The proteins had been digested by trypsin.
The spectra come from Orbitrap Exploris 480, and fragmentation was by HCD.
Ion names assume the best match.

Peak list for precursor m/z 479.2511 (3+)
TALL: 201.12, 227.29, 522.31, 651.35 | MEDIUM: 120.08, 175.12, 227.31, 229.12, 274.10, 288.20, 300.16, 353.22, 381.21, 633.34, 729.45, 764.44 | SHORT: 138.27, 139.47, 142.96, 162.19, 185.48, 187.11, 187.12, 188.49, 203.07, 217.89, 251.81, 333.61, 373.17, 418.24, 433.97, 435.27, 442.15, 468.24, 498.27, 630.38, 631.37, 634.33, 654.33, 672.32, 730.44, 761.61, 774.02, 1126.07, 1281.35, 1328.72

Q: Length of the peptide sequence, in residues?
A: 13 residues in total.

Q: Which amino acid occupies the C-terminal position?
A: Arginine, symbol R.

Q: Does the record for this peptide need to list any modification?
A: None to report.

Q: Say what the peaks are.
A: 120.08 (imm F); 175.12 (y1); 187.11 (int. VS); 203.07 (int. SD); 274.10 (int. SDA); 288.20 (y2); 300.16 (b3); 373.17 (int. VSDA); 381.21 (b4-H2O); 435.27 (y3); 468.24 (b5-H2O); 522.31 (y4); 633.34 (y5-H2O); 634.33 (y5-NH3); 651.35 (y5); 672.32 (b7); 764.44 (y6)

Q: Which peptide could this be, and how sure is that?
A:
#1 EGLVSDAIESFIR: 99%

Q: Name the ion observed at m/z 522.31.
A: mz=522.31; ion=y4; description=the last 4 residues (SFIR), charge 1+

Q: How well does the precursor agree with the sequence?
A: The error is -2.8 ppm relative to the theoretical m/z of 479.2524.

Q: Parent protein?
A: Clathrin heavy chain 1 (CHC1, Q0WNJ6), residues 1132 to 1144 (not unique: other genes encoding it, 3).

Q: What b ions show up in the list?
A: b3 and b7.